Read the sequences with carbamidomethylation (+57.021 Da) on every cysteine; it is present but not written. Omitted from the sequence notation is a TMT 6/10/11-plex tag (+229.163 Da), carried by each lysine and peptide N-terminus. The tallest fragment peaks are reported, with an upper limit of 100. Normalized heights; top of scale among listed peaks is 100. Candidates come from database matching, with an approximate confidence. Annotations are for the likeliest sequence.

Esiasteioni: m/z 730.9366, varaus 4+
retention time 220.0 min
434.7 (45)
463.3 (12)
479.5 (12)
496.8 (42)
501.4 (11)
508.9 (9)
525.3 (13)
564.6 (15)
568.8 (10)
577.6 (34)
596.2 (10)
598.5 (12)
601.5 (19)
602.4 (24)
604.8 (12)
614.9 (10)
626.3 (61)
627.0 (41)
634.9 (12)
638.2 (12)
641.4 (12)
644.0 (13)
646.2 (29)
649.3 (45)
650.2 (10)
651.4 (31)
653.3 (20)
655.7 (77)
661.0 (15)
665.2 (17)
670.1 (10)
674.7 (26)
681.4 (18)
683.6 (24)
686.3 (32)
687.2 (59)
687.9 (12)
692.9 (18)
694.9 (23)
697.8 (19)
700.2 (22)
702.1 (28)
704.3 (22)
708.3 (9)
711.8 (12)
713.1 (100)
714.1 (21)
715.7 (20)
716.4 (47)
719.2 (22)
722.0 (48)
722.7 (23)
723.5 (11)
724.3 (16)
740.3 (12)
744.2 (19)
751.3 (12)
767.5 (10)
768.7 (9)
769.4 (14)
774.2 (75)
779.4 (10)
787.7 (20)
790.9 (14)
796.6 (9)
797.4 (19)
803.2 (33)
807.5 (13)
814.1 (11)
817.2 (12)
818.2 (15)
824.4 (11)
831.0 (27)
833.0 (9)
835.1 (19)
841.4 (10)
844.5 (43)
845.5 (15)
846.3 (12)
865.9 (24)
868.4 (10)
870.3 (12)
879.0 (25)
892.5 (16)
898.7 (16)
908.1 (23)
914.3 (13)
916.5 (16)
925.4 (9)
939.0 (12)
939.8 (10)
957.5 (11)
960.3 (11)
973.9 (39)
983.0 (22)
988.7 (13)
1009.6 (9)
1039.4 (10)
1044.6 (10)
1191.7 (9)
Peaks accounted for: [(601.5, "y5"), (844.5, "y7"), (957.5, "y8"), (1044.6, "y9"), (1191.7, "y10"), (661.0, "y11++"), (651.4, "b5++"), (577.6, "b9+++"), (655.7, "b11+++"), (774.2, "b14+++"), (803.2, "b15+++"), (716.4, "y6 or b2"), (845.5, "y7 isotope")]
Sequence: KEKLDSVIEFSIQDSLLIR
Est. probability: 99%
Calculated mass: 2919.7253 Da | Mass error: -2.8 ppm | Matched intensity: 20% | Backbone bonds with an ion: 8 of 18 | Protein match: Adenylate kinase 2, mitochondrial (Ak2, P29410) | Observed mass: 2919.717 Da | Residues whose order the peaks leave open: K1-D5, S6-I8, Q13-D14, L16-R19

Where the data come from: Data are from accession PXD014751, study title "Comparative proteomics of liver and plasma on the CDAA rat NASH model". Sample: Rattus norvegicus. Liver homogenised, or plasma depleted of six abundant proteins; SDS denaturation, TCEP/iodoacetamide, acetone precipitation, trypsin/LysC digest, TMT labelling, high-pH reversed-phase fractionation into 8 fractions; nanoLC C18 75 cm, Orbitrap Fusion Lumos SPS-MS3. The sample: strain: Han Wistar (RjHan:WI); time: 12 weeks on diet; diet: CDAA and CSAA animals mixed in one TMT plex. The protein sample was treated with trypsin for digestion. The mass spectrometer used was Orbitrap Fusion Lumos, with CID as the fragmentation method. Fragment m/z values are accurate only to about 0.5.